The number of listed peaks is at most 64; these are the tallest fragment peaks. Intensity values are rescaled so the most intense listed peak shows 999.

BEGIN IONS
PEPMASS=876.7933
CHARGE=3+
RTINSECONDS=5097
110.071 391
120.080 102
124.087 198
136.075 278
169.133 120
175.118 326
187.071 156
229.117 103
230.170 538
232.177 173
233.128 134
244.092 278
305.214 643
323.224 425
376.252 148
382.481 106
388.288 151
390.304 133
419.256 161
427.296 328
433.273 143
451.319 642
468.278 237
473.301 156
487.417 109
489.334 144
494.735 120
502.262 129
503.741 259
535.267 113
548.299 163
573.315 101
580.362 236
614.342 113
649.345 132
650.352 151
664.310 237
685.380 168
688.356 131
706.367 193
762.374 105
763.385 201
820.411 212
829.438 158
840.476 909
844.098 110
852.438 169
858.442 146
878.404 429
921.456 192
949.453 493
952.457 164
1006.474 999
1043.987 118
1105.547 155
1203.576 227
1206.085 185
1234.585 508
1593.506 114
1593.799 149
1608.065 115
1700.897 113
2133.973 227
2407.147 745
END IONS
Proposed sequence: [+304.2071]-NETGGGEGVEVLVNEPYEK[+304.2071]
Est. probability: 99%
Alternatives: none close
Mods: a TMTpro tag on the N-terminus and a TMTpro tag on K19 | Precursor mass error: +0.2 ppm | Explained intensity: 42% | Cleavages seen: 13 of 18 | Protein: Phosphatidylinositol transfer protein alpha isoform (Pitpna, P53810) | Neutral mass: 2627.358 Da | Stretches of unproven order: V11-E15, P16-Y17
Matched peaks:
451.319 → y1
580.362 → y2
840.476 → y4
419.256 → b1
548.299 → b2
649.345 → b3
706.367 → b4
763.385 → b5
820.411 → b6
949.453 → b7
1006.474 → b8
1105.547 → b9
1234.585 → b10
688.356 → b4-H2O
921.456 → a7
244.092 → int GGE
136.075 → Imm-Y
305.214 → tag ion

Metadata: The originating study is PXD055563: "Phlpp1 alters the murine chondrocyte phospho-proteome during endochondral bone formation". Organism of origin: Mus musculus. Digestion: trypsin. The experiment used Orbitrap Fusion Lumos as its mass spectrometer.